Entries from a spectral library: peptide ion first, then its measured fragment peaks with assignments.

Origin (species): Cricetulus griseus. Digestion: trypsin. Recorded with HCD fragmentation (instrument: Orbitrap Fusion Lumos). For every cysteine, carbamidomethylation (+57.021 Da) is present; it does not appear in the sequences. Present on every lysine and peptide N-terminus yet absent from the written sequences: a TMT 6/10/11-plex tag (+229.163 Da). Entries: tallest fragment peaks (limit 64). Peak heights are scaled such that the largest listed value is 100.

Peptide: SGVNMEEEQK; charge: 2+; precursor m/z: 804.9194
173.150 7
175.156 5
178.260 49
186.153 6
188.160 8
230.161 5
230.170 100 tag ion
241.081 3 internal EE-18
248.180 3
259.092 3 internal EE
289.207 14 a1
313.244 3
317.202 17 b1
346.228 5 a2
374.224 25 b2
376.276 26 y1
445.297 32 a3
473.292 20 b3
486.323 4 y2-18
487.306 5 y2-17
490.320 5
495.940 3
504.335 29 y2
507.978 2
559.341 9 a4
587.336 35 b4
615.367 3 y3-18
633.378 22 y3
690.381 16 a5
718.375 16 b5
744.412 3 y4-18
762.420 19 y4
795.915 5 precursor-18^2+
796.405 9 precursor-17^2+
819.422 7 a6
847.419 27 b6
873.451 7 y5-18
891.463 13 y5
948.468 12 a7
976.461 25 b7
1022.502 11 y6
1077.510 7 a8
1087.487 3 b8-18
1105.503 24 b8
1119.521 3 y7-17
1122.528 3
1136.546 15 y7
1205.562 5 a9
1216.535 3 b9-17
1233.563 13 b9
1234.541 4
1235.616 4 y8
1248.924 3
1251.574 10
1292.635 13 y9
1379.671 10
1436.698 9
1450.707 16
1451.707 20
1453.718 15
1454.714 32
1462.637 3
1470.869 3
1480.720 3
Posterior probability: 99%

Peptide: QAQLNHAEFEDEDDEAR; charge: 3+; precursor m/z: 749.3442
120.081 4 imm F
158.092 7 y1-17
175.119 21 y1
178.259 14
178.266 3
181.108 4 internal HA-28
201.087 4 internal AE
207.087 5
209.103 8 internal HA
224.114 6 internal NH-28
229.129 5 y2-17
230.170 12 tag ion
235.082 4
245.077 8 internal ED
246.156 29 y2
249.123 4
252.109 5 internal NH
279.166 5
320.135 4
330.234 6 a1
358.229 18 b1
360.104 4 internal DED
375.199 30 y3
376.276 3
401.271 4 a2
429.265 21 b2
430.234 3
438.255 3
438.748 30
446.292 10
447.261 23
452.745 20 b6-17^2+
461.258 29 b6^2+
471.135 3
473.199 3 y4-17
474.267 5
482.780 5
488.264 4 b7-17^2+
490.226 25 y4
496.777 11 b7^2+
529.330 8 a3
552.786 4 b8-17^2+
557.324 62 b3
561.299 9 b8^2+
590.407 5
605.252 8 y5
642.414 8 a4
670.408 39 b4
687.435 7
716.284 5 y6-18
734.295 26 y6
739.430 5
756.456 13 a5
784.451 100 b5
849.322 16 y7
921.511 3 b6
960.354 5 y8-18
978.364 14 y8
1125.433 28 y9
1236.465 12 y10-18
1254.476 27 y10
1325.513 26 y11
1462.571 3 y12
1463.579 4 y12 iso1
Posterior probability: 99%